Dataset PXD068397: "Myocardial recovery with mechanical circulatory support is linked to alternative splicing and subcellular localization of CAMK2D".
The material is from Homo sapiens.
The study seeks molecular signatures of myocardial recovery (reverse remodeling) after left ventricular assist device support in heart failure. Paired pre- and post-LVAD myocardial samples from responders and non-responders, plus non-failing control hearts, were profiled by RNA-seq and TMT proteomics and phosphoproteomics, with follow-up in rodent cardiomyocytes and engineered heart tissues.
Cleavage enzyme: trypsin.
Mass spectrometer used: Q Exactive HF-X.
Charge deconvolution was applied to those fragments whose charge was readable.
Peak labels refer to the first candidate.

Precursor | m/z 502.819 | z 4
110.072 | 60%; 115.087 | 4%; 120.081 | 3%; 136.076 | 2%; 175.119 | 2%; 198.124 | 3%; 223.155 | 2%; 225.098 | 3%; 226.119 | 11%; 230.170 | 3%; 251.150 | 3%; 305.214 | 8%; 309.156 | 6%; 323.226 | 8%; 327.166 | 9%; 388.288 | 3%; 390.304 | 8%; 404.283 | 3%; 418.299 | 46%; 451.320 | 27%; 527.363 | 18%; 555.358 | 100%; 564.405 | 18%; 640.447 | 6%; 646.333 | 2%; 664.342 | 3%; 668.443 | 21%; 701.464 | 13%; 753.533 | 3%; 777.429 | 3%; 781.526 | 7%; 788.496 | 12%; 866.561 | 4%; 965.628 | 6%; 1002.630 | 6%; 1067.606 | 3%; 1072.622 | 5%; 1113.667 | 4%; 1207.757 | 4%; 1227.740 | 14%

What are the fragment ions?
m/z 110.072: immonium H
m/z 198.124: internal PQ-CO
m/z 223.155: internal HL-CO
m/z 225.098: internal SH
m/z 226.119: internal PQ
m/z 251.150: internal HL
m/z 305.214: whole tag
m/z 309.156: internal PQT-H2O
m/z 327.166: internal PQT
m/z 390.304: a_1+
m/z 418.299: b_1+
m/z 451.320: y_1+
m/z 527.363: a_2+
m/z 555.358: b_2+
m/z 564.405: y_2+
m/z 640.447: a_3+
m/z 664.342: internal PQTLSH
m/z 668.443: b_3+
m/z 701.464: y_3+
m/z 753.533: a_4+
m/z 781.526: b_4+
m/z 788.496: y_4+
m/z 1002.630: y_6+
m/z 1113.667: y_7-NH3+
m/z 1227.740: y_8+

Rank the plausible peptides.
[+304.2071]-LHLIPQTLSHLK[+304.2071]
Estimated confidence: 99%

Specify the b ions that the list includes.
b1, b2, b3 and b4.

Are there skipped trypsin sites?
No site was missed.

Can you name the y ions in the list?
y1, y2, y3, y4, y6 and y8.

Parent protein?
Cytoplasmic dynein 1 heavy chain 1 (DYNC1H1, Q14204), residues 4388 to 4399.